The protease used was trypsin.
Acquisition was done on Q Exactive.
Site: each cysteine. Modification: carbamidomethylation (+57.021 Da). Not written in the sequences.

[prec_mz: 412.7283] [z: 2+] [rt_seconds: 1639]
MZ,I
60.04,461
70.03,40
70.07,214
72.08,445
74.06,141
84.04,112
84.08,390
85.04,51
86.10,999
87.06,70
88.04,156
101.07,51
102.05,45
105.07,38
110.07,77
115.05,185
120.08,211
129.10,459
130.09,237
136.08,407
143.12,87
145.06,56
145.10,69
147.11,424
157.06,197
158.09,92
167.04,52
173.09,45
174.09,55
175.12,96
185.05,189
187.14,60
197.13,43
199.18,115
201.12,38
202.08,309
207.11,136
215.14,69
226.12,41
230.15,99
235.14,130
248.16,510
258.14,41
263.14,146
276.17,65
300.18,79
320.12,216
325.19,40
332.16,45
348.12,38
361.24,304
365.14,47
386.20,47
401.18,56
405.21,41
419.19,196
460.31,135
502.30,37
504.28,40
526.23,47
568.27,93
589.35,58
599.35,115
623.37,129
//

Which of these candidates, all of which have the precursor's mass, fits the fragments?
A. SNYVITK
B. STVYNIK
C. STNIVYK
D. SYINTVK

Answer: A

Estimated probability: 99%
Assigned peaks: a1 (60.04); imm. V (72.08); imm. T (74.06); imm. K-NH3 (84.08); imm. L/I (86.10); imm. N (87.06); y1-H2O (129.10); y1-NH3 (130.09); imm. Y (136.08); y1 (147.11); a2 (174.09); b2-NH3 (185.05); internal-IT-CO (187.14); internal-IT-H2O (197.13); b2 (202.08); internal-IT (215.14); y2-H2O (230.15); internal-YV-CO (235.14); y2 (248.16); internal-YV (263.14); b3-NH3 (348.12); y3 (361.24); b3 (365.14); y4 (460.31); y5 (623.37)